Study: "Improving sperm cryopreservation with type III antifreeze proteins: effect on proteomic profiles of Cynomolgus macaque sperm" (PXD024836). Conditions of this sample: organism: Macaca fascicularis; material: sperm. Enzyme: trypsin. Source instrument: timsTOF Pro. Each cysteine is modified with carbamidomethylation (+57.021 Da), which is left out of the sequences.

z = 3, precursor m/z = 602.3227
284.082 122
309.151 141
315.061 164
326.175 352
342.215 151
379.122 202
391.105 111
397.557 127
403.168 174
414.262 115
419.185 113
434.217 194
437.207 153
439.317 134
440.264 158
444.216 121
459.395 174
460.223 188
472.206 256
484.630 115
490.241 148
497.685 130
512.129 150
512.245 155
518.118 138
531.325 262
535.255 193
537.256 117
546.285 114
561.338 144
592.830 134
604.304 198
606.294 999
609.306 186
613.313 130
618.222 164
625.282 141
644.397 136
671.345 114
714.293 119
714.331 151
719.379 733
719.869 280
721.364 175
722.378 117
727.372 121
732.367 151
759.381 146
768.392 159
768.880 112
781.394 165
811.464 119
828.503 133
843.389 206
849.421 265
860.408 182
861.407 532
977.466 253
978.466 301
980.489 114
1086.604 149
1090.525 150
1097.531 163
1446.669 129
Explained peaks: y5 (606.294) | y6 (719.379) | y8 iso1 (978.466) | y12++ (719.869) | y8 (977.466) | y3 (434.217) | y4 (535.255) | y13++ (768.392) | b9 (1086.604) | y13-H2O++ (759.381) | b7 (828.503) | b7-NH3 (811.464) | y9-NH3++ (537.256)
Peptide: [Carbamyl]-ILPGKYLEEIATQMR
Certainty: 80%
Other contenders: ILPGK[Carbamyl]YLEEIATQMR 5%; none of these 15%
Observed mass: 1803.946 Da